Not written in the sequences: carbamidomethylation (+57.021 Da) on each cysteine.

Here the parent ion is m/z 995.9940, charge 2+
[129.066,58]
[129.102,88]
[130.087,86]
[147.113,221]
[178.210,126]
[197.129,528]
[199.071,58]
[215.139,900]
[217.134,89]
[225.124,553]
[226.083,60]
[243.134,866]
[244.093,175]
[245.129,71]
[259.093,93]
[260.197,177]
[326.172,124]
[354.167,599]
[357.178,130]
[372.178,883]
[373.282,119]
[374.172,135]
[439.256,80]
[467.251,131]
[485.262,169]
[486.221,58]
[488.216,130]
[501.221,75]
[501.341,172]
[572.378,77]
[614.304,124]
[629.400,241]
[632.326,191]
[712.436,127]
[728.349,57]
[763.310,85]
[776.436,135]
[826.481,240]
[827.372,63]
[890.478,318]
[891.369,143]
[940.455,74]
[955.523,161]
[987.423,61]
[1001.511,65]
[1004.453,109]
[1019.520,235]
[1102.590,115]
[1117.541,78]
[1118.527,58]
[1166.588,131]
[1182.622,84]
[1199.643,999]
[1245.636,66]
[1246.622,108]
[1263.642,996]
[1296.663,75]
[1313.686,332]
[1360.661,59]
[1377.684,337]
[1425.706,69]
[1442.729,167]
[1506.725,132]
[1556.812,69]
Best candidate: EIELENPFENM[+15.9949]GAQLLK (prob. 99%)
Elemental formula: C87H139N21O30S; Theoretical neutral mass: 1989.9717 Da; Precursor error: +0.9 ppm; Bond coverage: 15 of 16
Marked peaks: 147.113 = y1, 260.197 = y2, 373.282 = y3, 501.341 = y4, 572.378 = y5, 629.400 = y6, 776.436 = y7, 890.478 = y8, 1019.520 = y9, 1166.588 = y10, 1263.642 = y11, 632.326 = y11++, 1377.684 = y12, 1506.725 = y13, 243.134 = b2, 372.178 = b3, 485.262 = b4, 614.304 = b5, 728.349 = b6, 129.102 = y1-H2O, 130.087 = y1-NH3, 712.436 = y7-CH4SO, 826.481 = y8-CH4SO, 955.523 = y9-CH4SO, 1001.511 = y9-H2O, 1102.590 = y10-CH4SO, 1199.643 = y11-CH4SO, 1245.636 = y11-H2O, 1246.622 = y11-NH3, 1313.686 = y12-CH4SO, 1360.661 = y12-NH3, 1442.729 = y13-CH4SO, 225.124 = b2-H2O, 354.167 = b3-H2O, 467.251 = b4-H2O, 215.139 = a2, 129.066 = internal GA, 217.134 = internal PF-CO, 226.083 = internal EN-H2O, 244.093 = internal EN, 245.129 = internal PF, 357.178 = internal LEN, 374.172 = internal PFE, 486.221 = internal ELEN, 488.216 = internal ENPF

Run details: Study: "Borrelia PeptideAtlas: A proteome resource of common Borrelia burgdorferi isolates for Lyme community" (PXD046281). Sample source (organism): Borreliella burgdorferi. Recorded for this sample: run type: fraction series; strain: B31-5A4; extract: total proteome, high pH reversed-phase fractionation; fraction: fraction 3.